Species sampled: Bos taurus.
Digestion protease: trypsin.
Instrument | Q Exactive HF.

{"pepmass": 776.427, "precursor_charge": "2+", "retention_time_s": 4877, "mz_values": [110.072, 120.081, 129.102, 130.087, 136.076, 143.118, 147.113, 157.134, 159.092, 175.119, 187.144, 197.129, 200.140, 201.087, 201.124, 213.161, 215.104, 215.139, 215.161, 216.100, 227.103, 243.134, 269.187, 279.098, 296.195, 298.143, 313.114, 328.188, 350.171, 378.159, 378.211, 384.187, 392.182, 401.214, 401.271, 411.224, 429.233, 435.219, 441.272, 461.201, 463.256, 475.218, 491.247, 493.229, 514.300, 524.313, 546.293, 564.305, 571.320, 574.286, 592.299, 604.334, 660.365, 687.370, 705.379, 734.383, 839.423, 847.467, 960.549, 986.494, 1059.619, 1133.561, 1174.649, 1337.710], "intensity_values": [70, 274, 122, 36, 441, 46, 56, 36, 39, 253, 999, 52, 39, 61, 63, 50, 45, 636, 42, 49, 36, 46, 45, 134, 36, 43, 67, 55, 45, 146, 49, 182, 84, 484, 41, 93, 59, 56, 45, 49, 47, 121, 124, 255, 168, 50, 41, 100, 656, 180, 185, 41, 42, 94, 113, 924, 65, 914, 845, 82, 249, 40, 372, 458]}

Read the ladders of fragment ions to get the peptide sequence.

The 2+ precursor ion, m/z 776.427, has neutral mass 1550.839 Da.

y ladder, read from the C-terminal end, beginning with water plus a proton (19.018):
y1 175.119: +156.101 = R
y3 401.214: +226.095 = a gap that fits E + P (order open)
y4 514.300: +113.086 = L/I
y5 571.320: +57.020 = G
y6 734.383: +163.063 = Y
y7 847.467: +113.084 = L/I
y8 960.549: +113.082 = L/I
y9 1059.619: +99.070 = V
y10 1174.649: +115.030 = D
y11 1337.710: +163.061 = Y
Subtracting the last y ion from MH+: 214.14 = a gap that fits L/I + T (order open)

b ladder from the N-terminus, baseline proton = 1.007:
b2 215.139: +214.132 = a gap that fits L/I + T (order open)
b4 493.229: +278.090 = a gap that fits D + Y, or F + M, or M + M(+15.99) (order open)
b5 592.299: +99.070 = V
b6 705.379: +113.080 = L/I

These singly charged ions give only part of the sequence: [214.132 Da]YDVLLYGL[226.095 Da]R. Mass does not tell L from I, so L stands for either.

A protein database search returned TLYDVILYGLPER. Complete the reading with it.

TL accounts for the 214.132 gap (calc. 214.132).
PE accounts for the 226.095 gap (calc. 226.095).
Its calculated mass is 1550.834 Da, and the precursor gives 1550.839.

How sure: 99%
Assigned peaks:
136.076  imm(Y)
175.119  y1
187.144  a2
197.129  b2-H2O
213.161  internal-VI
215.104  internal-DV
215.139  b2
227.103  internal-PE
279.098  internal-YD
328.188  internal-DVI
384.187  y3-NH3
392.182  internal-LYD
401.214  y3
441.272  internal-DVIL
475.218  b4-H2O
491.247  internal-LYDV
493.229  b4
514.300  y4
564.305  a5
571.320  y5
574.286  b5-H2O
592.299  b5
687.370  b6-H2O
705.379  b6
734.383  y6
847.467  y7
960.549  y8
1059.619  y9
1174.649  y10
1337.710  y11